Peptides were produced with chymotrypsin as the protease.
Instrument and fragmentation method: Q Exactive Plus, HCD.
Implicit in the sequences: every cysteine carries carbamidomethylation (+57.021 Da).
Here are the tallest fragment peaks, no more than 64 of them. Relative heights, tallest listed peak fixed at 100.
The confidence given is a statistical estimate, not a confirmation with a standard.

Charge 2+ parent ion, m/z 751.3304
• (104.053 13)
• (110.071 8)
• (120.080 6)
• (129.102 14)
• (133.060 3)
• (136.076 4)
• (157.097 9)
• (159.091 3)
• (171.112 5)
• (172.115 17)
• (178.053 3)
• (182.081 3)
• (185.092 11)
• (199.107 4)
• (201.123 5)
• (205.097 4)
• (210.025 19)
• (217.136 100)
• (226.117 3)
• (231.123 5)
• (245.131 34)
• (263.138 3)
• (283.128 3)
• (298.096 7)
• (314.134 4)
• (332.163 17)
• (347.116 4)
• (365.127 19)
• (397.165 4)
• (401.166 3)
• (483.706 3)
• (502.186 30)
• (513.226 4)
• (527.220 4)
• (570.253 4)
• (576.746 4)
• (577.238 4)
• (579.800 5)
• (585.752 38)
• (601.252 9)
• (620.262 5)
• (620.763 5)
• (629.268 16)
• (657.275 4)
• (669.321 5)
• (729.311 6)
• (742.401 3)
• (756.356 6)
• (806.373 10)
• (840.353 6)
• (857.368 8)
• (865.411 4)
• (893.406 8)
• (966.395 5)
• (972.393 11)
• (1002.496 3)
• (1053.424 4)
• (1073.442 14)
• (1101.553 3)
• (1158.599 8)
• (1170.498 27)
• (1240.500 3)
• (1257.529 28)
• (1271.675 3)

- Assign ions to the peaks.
  y1 +W (205.097); y2 +C (365.127); y3 +H (502.186); y4 +V (601.252); y5 +Q (729.311); y6 +Q (857.368); y7 +D (972.393); y8 +T (1073.442); y9 +P (1170.498); y9++ (585.752); y10 +S (1257.529); y10++ (629.268); b2 +MI (245.131); b3 +S (332.163); y2-H2O (347.116); y9-H2O++ (576.746); y9-NH3++ (577.238); y10-NH3 (1240.500); y10-H2O++ (620.262); a2 (217.136); internal SP-CO (157.097); internal PT-CO (171.112); internal SP (185.092); internal PT (199.107); internal IS (201.123); internal HC (298.096); internal PTD (314.134); internal VHC (397.165); internal SPTD (401.166); internal PTDQQ (570.253); internal PTDQQV (669.321); immonium M (104.053); immonium H (110.071); immonium W (159.091); y10-H2O++ M+1 (620.763)

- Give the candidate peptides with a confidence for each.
  MISPTDQQVHCW
Confidence: confident, 99%

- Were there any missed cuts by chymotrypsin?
  Zero.

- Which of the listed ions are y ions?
  y1, y2, y3, y4, y5, y6, y7, y8, y9 and y10.